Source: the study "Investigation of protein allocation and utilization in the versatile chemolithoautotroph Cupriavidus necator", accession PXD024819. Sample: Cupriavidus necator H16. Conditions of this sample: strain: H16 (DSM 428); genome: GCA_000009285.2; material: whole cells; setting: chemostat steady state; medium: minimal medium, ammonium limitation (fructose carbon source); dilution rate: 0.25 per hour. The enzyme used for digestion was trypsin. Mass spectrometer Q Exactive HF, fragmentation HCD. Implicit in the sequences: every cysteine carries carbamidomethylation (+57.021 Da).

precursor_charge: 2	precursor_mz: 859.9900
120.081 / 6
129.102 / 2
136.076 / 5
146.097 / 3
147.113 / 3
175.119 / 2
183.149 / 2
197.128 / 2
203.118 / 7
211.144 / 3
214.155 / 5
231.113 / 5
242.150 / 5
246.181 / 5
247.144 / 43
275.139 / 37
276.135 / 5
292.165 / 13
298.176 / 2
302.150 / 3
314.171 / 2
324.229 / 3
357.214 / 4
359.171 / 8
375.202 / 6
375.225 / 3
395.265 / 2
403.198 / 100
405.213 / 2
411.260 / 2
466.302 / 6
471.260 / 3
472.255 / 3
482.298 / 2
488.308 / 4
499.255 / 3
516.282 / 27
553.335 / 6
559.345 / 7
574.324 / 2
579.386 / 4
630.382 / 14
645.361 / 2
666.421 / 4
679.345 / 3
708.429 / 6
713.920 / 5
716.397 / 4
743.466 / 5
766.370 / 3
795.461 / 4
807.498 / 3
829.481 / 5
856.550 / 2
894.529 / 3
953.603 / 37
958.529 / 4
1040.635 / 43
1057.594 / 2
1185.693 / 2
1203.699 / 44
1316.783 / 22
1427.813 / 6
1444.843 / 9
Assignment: (+26)-TFQLYSPLIAAIEVK (confidence 80%)
Neutral mass: 1717.965 Da
Labelled peaks: 120.081: imm(F), 129.102: y1-H2O+, 136.076: imm(Y), 147.113: y1+, 183.149: internal PL-CO, 211.144: internal PL, 214.155: internal QL-CO, 242.150: internal QL, 246.181: y2+, 247.144: a2+, 275.139: b2+, 276.135: internal FQ, 298.176: internal SPL, 314.171: internal AIE, 324.229: internal PLI, 357.214: y3-H2O+, 375.202: a3+, 375.225: y3+, 395.265: internal PLIA, 403.198: b3+, 405.213: internal QLY, 411.260: internal SPLI, 466.302: internal PLIAA, 488.308: y4+, 499.255: b4-NH3+, 516.282: b4+, 559.345: y5+, 579.386: internal PLIAAI, 630.382: y6+, 679.345: b5+, 713.920: y13-H2O++, 743.466: y7+, 766.370: b6+, 856.550: y8+, 953.603: y9+, 1040.635: y10+, 1185.693: y11-H2O+, 1203.699: y11+, 1316.783: y12+, 1427.813: y13-NH3+, 1444.843: y13+